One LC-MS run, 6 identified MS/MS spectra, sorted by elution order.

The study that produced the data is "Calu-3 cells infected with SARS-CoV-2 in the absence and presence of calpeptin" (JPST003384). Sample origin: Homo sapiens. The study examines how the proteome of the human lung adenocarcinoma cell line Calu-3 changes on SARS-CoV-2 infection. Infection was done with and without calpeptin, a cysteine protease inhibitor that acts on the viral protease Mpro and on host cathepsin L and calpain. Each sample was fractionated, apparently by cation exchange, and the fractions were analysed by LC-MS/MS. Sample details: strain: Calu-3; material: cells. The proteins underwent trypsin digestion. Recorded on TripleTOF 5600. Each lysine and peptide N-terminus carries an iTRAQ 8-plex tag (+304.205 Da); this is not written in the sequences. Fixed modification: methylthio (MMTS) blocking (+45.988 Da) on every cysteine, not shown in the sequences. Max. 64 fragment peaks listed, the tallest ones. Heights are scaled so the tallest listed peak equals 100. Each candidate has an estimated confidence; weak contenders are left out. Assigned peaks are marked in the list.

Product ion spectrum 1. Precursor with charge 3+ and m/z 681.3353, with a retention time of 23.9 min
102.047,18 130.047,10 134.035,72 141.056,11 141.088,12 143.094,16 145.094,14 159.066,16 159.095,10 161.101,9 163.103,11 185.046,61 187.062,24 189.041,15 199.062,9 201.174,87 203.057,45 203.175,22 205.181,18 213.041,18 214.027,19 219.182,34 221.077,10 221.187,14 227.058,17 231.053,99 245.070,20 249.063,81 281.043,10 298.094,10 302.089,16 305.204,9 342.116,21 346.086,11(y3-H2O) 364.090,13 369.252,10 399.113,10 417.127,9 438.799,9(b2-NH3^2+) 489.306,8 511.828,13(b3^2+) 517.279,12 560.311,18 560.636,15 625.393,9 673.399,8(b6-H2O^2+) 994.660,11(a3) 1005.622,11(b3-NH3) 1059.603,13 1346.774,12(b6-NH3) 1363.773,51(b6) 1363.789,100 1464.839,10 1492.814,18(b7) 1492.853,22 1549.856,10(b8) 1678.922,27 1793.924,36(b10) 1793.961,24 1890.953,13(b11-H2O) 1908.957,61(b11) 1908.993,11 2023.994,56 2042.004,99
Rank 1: KREPEDEGEDDD
Match probability: 85%
Lower-ranked matches: nothing close

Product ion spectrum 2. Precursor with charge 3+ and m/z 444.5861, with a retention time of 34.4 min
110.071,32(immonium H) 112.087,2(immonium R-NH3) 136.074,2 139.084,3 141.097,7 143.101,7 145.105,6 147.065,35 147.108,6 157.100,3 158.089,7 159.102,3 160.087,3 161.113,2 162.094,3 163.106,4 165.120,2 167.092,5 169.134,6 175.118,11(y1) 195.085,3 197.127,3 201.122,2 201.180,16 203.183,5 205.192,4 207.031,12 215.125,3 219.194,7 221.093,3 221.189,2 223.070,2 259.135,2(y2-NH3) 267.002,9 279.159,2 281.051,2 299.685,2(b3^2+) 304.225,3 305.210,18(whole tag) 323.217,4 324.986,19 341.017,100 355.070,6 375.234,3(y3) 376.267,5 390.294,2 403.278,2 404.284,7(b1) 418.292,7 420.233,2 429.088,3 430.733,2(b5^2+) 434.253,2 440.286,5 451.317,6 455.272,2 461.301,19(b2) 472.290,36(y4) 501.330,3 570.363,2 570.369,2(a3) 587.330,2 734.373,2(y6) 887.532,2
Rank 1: VGHFDPVTR
Match probability: 98%
Lower-ranked matches: nothing close

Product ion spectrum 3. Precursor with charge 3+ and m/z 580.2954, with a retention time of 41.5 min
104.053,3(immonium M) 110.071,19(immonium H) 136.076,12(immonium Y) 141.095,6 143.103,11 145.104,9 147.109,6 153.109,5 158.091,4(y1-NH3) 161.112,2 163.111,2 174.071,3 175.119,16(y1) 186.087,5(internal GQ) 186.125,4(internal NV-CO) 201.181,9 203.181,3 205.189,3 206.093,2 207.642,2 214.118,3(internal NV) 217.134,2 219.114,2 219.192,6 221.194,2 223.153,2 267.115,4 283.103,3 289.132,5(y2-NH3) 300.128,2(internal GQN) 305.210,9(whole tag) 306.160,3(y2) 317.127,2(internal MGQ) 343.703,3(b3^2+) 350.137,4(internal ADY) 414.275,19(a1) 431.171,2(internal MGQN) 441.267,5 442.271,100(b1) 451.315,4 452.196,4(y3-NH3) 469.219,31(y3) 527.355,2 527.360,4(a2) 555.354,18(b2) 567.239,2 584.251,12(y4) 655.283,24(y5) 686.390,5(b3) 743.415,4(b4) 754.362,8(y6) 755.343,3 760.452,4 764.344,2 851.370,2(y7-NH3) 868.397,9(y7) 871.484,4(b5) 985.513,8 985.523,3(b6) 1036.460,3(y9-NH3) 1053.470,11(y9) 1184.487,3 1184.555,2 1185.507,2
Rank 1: HIMGQNVADYMR
Match probability: 99%
Lower-ranked matches: nothing close

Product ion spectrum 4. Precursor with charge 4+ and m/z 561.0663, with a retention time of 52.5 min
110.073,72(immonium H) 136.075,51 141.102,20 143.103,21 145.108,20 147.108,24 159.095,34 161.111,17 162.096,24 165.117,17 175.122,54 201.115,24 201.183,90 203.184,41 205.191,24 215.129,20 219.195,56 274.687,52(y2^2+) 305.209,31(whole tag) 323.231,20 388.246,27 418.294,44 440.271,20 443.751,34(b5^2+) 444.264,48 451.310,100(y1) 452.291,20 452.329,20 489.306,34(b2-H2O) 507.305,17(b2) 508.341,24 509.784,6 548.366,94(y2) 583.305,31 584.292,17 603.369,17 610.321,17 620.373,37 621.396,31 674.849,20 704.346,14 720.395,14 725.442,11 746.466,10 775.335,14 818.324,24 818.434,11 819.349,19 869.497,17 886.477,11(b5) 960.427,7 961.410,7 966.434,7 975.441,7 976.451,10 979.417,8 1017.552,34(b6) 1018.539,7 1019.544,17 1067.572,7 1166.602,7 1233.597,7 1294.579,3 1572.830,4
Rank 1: TTIHEMFLSTLDPK
Match probability: 90%
Lower-ranked matches: nothing close

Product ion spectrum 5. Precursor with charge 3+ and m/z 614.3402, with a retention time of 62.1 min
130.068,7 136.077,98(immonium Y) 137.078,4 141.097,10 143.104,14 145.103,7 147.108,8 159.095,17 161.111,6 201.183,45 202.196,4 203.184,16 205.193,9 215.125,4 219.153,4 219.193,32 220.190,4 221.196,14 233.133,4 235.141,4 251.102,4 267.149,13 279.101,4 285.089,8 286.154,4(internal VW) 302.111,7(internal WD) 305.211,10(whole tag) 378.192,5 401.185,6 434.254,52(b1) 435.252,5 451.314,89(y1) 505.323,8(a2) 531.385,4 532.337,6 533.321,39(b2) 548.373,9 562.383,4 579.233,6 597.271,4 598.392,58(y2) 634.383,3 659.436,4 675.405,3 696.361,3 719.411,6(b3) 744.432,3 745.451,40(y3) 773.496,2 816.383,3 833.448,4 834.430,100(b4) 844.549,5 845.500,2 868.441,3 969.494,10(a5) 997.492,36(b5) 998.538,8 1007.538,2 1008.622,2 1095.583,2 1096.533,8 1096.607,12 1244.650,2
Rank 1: EVWDYVFFK
Match probability: 99%
Lower-ranked matches: nothing close

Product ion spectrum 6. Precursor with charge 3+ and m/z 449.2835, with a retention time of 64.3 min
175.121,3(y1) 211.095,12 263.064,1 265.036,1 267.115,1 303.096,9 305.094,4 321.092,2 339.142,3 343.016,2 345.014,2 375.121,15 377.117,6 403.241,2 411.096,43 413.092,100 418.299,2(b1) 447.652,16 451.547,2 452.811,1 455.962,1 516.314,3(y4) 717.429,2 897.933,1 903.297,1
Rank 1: LLGELLLDR
Match probability: 90%
Lower-ranked matches: nothing close